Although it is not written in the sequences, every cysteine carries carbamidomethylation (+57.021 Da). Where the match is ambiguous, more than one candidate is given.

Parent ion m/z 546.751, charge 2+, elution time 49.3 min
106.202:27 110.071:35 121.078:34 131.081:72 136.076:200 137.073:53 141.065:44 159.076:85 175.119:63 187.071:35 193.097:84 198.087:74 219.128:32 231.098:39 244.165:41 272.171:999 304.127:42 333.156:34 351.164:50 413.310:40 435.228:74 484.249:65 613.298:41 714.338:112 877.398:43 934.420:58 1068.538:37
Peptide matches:
  ASGYTEPDPR: 99%
Modified residues: none
Molecular formula: C46H69N13O18
Calculated monoisotopic mass: 1091.4884 Da
Explained intensity: 75%
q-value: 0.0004
Observed mass: 1091.487 Da
Order taken from the database: A1-S2, P7-D8
Fragment matches: 272.171 is y2, 136.076 is Y immonium, 714.338 is y6, 159.076 is b2, 198.087 is b3-H2O, 131.081 is a2, 484.249 is y4, 175.119 is y1, 934.420 is y8, 141.065 is b2-H2O, 877.398 is y7, 613.298 is y5, 231.098 is int(TE)

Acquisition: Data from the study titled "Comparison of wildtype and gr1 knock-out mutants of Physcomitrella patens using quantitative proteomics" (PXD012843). This sample is of Physcomitrium patens origin. Experimental condition: material: protonema; treatment: low light; mixed genotypes: wild type background (plastid roGFP2 sensor line) and gr1 knockout. Enzymatic digestion was performed using trypsin. Instrument = Q Exactive; fragmentation = HCD.